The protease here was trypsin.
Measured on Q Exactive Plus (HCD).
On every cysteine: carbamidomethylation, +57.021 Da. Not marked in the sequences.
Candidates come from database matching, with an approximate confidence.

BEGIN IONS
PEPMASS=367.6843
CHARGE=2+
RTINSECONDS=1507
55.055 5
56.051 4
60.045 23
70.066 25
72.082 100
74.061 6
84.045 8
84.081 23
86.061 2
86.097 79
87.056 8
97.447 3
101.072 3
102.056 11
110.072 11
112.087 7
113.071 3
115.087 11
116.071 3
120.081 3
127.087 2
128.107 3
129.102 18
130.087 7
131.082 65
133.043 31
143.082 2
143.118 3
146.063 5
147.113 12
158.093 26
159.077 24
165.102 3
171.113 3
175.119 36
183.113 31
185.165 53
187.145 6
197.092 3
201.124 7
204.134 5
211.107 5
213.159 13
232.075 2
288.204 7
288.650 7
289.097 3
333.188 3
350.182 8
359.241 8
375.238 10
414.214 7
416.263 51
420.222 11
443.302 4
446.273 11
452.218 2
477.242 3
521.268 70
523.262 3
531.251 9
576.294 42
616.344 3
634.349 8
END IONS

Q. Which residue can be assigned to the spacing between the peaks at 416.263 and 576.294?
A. Gap 160.031: cysteine (C) with carbamidomethylation, residue mass 160.031.

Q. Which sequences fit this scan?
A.
1. SACGALR	near certain

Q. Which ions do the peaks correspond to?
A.
- 86.10: immonium L/I
- 131.08: a2
- 416.26: y4
- 576.29: y5
- 175.12: y1
- 133.04: immonium C(cam)
- 158.09: y1-NH3
- 159.08: b2
- 60.05: a1
- 359.24: y3
- 288.65: y5^2
- 288.20: y2
- 112.09: immonium R-NH3
- 289.10: internal ACG

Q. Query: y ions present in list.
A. y1, y2, y3, y4 and y5.

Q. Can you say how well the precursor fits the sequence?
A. With a calculated m/z of 367.6843, the error comes to -0.1 ppm.

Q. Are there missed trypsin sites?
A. Zero.